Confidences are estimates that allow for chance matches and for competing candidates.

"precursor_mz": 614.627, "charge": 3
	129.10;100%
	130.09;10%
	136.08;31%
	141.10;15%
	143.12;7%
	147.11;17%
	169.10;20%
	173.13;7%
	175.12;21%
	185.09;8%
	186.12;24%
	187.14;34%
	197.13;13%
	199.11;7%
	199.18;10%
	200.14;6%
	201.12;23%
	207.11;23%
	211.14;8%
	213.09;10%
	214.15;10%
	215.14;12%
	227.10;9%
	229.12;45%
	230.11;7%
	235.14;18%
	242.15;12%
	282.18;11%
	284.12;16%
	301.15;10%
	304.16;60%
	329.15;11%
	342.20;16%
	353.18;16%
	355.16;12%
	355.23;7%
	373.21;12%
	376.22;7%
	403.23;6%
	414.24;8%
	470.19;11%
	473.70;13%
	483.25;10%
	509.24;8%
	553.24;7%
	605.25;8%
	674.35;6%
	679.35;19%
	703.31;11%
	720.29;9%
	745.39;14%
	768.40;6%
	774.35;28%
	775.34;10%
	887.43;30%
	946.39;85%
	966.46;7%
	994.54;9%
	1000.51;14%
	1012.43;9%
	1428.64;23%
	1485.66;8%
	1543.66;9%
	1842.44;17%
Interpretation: (cam)-IKDPDAAKPEDWDER [medium]
Annotated peaks: 141.10 is b2-H2O++ | 143.12 is a1 | 175.12 is y1 | 199.11 is b3-NH3++ | 282.18 is b2-NH3 | 284.12 is PDA internal | 304.16 is y2 | 355.16 is PDAA internal | 414.24 is b3 | 473.70 is y7++ | 483.25 is PDAAK internal | 720.29 is y5 | 946.39 is y7 | 1428.64 is y12 | 1543.66 is y13

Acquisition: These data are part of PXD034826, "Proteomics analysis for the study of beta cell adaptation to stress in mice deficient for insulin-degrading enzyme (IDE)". The origin of the sample is Mus musculus. Sample details: strain: NOD; material: pancreatic islets. The peptides come from proteins digested with trypsin. For these measurements the instrument was timsTOF. Fragments with a clear isotope pattern were recalculated as singly charged ions.